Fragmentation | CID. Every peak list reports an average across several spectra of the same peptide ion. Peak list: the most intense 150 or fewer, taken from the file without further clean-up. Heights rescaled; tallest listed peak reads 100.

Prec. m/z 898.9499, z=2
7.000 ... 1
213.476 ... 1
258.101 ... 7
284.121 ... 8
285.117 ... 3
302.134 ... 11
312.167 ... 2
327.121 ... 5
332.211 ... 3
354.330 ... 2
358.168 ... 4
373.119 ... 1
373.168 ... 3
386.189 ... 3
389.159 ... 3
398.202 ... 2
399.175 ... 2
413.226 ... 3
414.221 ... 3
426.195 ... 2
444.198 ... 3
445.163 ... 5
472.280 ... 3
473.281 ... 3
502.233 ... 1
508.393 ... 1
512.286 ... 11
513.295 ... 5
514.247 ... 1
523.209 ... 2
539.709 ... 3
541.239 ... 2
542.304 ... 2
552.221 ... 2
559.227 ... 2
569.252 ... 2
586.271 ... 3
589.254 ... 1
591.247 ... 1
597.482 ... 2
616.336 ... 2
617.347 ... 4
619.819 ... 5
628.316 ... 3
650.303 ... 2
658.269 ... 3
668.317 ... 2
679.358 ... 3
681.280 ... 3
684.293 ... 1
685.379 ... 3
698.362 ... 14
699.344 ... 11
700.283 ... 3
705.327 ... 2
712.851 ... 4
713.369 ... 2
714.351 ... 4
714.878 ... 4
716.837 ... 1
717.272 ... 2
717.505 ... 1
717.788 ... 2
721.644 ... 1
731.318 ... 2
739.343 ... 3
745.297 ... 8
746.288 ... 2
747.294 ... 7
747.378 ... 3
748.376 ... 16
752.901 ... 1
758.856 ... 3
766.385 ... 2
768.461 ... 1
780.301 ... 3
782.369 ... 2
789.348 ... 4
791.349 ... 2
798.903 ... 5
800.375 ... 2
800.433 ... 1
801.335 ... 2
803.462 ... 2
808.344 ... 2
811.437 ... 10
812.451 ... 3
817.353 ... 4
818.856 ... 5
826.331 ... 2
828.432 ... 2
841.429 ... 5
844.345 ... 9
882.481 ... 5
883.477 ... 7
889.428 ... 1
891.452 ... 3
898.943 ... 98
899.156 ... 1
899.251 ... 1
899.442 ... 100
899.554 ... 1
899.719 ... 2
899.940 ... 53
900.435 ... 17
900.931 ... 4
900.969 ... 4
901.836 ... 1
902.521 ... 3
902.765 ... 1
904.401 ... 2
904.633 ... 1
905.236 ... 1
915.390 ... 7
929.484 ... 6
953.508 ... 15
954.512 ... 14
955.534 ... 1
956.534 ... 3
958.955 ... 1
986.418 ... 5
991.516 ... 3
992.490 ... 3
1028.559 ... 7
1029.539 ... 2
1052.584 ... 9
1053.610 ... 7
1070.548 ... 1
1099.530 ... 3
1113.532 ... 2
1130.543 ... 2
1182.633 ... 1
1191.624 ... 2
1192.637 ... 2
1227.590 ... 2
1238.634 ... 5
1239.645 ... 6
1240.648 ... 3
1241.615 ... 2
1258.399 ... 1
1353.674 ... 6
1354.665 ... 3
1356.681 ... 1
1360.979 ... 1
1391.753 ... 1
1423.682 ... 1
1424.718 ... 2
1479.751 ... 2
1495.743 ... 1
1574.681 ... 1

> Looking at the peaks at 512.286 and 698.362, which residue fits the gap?
Taking the difference yields 186.076, in agreement with tryptophan (W), residue mass 186.079.

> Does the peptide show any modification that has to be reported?
Negative.

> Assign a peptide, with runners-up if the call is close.
DSVAADGEVAALWVTHR (prob. 0.99)

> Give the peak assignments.
312.167: y2 +HR, 413.226: y3 +T, 512.286: y4 +V, 698.362: y5 +W, 811.437: y6 +L, 882.481: y7 +A, 953.508: y8 +A, 1052.584: y9 +V, 1238.634: y11 +GE, 619.819: y11++, 1353.674: y12 +D, 1424.718: y13 +A, 712.851: y13++, 1495.743: y14 +A, 748.376: y14++, 841.429: y16++ +SV, 302.134: b3 +DSV, 373.168: b4 +A, 444.198: b5 +A, 559.227: b6 +D, 745.297: b8 +GE, 844.345: b9 +V, 915.390: b10 +A, 986.418: b11 +A, 1099.530: b12 +L, 668.317: y12-H2O++, 739.343: y14-H2O++, 284.121: b3-H2O, 426.195: b5-H2O, 541.239: b6-H2O, 826.331: b9-H2O, 898.943: parent++, 258.101: internal AAD, 513.295: y4 isotope, 746.288: b8 isotope, 812.451: y6 isotope, 899.442: parent++ isotope, 899.940: parent++ 2nd isotope, 900.435: parent++ 3rd isotope, 954.512: y8 isotope, 1239.645: y11 isotope, 1240.648: y11 2nd isotope, 1354.665: y12 isotope